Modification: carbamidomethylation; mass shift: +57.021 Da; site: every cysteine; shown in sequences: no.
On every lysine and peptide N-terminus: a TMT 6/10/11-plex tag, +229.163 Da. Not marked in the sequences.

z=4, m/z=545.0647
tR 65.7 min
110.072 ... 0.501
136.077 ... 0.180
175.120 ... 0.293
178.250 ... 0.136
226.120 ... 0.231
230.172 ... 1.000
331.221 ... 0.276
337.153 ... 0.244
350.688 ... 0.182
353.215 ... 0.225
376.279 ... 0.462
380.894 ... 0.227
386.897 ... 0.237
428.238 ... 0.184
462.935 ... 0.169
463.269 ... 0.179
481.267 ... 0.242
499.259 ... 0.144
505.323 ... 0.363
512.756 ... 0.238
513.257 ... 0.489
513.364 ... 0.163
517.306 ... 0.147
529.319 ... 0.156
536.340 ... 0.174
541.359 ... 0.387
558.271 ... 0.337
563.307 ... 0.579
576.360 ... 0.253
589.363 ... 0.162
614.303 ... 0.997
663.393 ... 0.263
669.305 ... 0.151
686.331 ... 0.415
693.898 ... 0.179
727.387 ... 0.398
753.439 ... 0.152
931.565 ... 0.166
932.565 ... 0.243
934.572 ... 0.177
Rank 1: AFDHKTLDQSAEK
Probability correct: 99%
Chemical formula: C88[13C]12H160N21[15N]3O29
Mass error: +9.2 ppm
Cleavages seen: 9 of 12
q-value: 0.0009
Organism: Desulfitobacterium hafniense
Neutral mass: 2176.230 Da
Peak assignments:
110.072 ... 0.501 (immonium H)
136.077 ... 0.180 (none)
175.120 ... 0.293 (none)
178.250 ... 0.136 (none)
226.120 ... 0.231 (none)
230.172 ... 1.000 (intact tag)
331.221 ... 0.276 (none)
337.153 ... 0.244 (none)
350.688 ... 0.182 (b4++)
353.215 ... 0.225 (b5+++)
376.279 ... 0.462 (y1)
380.894 ... 0.227 (none)
386.897 ... 0.237 (b6+++)
428.238 ... 0.184 (none)
462.935 ... 0.169 (b8+++)
463.269 ... 0.179 (b8+++ M+1)
481.267 ... 0.242 (none)
499.259 ... 0.144 (none)
505.323 ... 0.363 (y2)
512.756 ... 0.238 (none)
513.257 ... 0.489 (none)
513.364 ... 0.163 (none)
517.306 ... 0.147 (none)
529.319 ... 0.156 (b5++)
536.340 ... 0.174 (none)
541.359 ... 0.387 (none)
558.271 ... 0.337 (none)
563.307 ... 0.579 (b3)
576.360 ... 0.253 (y3)
589.363 ... 0.162 (none)
614.303 ... 0.997 (none)
663.393 ... 0.263 (y4)
669.305 ... 0.151 (none)
686.331 ... 0.415 (none)
693.898 ... 0.179 (b8++)
727.387 ... 0.398 (none)
753.439 ... 0.152 (none)
931.565 ... 0.166 (none)
932.565 ... 0.243 (none)
934.572 ... 0.177 (none)

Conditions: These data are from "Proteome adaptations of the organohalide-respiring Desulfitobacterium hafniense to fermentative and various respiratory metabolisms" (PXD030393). The analysed material came from Desulfitobacterium hafniense DCB-2. Sample conditions: strain: DCB-2; material: cells; extract: OFF-Gel peptide fraction; fraction: 05. Digestion protease: trypsin. Fragmentation was carried out by HCD, with Orbitrap Fusion Lumos as the instrument.